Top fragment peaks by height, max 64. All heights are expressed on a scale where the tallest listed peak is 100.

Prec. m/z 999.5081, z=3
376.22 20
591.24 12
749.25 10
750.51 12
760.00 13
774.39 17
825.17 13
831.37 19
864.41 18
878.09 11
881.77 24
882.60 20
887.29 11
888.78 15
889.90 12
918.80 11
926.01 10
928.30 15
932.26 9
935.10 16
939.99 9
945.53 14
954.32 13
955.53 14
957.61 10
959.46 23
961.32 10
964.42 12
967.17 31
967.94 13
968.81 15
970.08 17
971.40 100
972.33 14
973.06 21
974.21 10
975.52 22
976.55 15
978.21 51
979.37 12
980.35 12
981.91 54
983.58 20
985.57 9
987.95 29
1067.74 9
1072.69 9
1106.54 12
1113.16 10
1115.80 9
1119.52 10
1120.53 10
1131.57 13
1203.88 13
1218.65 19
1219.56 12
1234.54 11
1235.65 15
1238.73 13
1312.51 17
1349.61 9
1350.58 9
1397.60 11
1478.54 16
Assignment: (+229.16)-ILGEGEFGSVMEGNLNQQDGTSQK(+229.16)
Certainty: 90%
Other contenders: none found
PTMs: a TMT 6/10/11-plex tag on the N-terminus and a TMT 6/10/11-plex tag on K24
Theoretical neutral mass: 2995.4963 Da
Precursor error: +2.1 ppm
Bond coverage: 11 of 23
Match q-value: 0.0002
Residues the ladder does not order: I1-F7, G8-S9, G13-L15, G20-T21, S22-Q23
Assigned peaks: y1 = 376.22, y3 = 591.24, y5 = 749.25, y12^2+ = 760.00, y6 = 864.41, b7 = 975.52, b7 M+1 = 976.55, b9 = 1119.52, y8 = 1120.53, b21^2+ = 1203.88, b10 = 1218.65, b10 M+1 = 1219.56, y9 = 1234.54, b11 = 1349.61, b11 M+1 = 1350.58

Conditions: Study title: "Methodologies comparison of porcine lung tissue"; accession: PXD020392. The origin of the sample is Sus scrofa domesticus. The digesting enzyme was trypsin. Peptides were fragmented with CID and the spectra were recorded on Orbitrap Fusion Lumos. Fragment tolerance: 0.5 m/z.